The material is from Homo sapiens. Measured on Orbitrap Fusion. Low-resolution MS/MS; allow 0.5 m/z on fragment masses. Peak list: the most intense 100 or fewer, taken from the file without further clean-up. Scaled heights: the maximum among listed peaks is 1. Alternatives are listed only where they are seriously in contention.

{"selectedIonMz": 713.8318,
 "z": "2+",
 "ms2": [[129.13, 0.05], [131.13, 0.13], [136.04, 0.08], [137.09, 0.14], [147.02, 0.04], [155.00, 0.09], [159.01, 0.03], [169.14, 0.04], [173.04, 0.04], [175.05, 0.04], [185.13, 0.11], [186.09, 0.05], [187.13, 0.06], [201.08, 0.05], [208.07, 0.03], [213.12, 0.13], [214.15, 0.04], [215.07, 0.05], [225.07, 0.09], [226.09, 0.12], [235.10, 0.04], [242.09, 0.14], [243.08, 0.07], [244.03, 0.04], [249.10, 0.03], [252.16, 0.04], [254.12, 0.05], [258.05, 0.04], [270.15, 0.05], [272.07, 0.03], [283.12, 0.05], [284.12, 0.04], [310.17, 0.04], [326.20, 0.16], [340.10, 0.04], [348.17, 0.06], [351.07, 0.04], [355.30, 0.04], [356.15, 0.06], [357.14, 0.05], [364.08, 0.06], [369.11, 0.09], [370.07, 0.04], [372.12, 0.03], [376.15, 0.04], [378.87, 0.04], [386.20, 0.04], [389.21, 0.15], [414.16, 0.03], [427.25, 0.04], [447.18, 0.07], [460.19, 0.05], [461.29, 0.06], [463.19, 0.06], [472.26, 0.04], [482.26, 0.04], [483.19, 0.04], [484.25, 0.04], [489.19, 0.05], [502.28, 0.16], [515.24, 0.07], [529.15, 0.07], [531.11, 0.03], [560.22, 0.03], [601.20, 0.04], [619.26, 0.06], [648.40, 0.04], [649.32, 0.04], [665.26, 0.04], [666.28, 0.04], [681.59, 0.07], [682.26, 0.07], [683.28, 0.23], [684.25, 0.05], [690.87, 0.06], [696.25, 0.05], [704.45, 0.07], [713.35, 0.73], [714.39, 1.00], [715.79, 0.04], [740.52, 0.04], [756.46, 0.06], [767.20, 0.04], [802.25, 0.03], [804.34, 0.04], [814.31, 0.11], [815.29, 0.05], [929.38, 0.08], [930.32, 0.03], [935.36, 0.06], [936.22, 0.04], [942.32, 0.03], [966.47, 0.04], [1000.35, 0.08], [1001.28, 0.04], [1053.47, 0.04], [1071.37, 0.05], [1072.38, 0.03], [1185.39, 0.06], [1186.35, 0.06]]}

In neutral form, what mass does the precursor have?
1425.649 Da, the result of (m/z minus 1.00728) times 2.

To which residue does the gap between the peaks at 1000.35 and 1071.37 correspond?
That is a gap of 71.02, so it matches alanine (A) (residue mass 71.04).

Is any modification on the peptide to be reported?
Yes (a heavy SILAC label on K13).

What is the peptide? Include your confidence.
LQNAADMPANMDK(+8) - near certain, 99%

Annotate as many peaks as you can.
137.09 y1-H2O+, 155.00 y1+, 225.07 b2-NH3+, 242.09 b2+, 270.15 y2+, 356.15 b3+, 427.25 b4+, 515.24 y4+, 665.26 y6-H2O+, 666.28 y6-NH3+, 683.28 y6+, 684.25 y6+ isotope, 814.31 y7+, 815.29 y7+ isotope, 929.38 y8+, 930.32 y8+ isotope, 1000.35 y9+, 1001.28 y9+ isotope, 1071.37 y10+, 1072.38 y10+ isotope, 1185.39 y11+, 1186.35 y11+ isotope

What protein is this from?
Cytosolic purine 5'-nucleotidase (NT5C2, P49902), residues 9 to 21.

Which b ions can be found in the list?
b2, b3 and b4.

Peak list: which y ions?
y1, y2, y4, y6, y7, y8, y9, y10 and y11.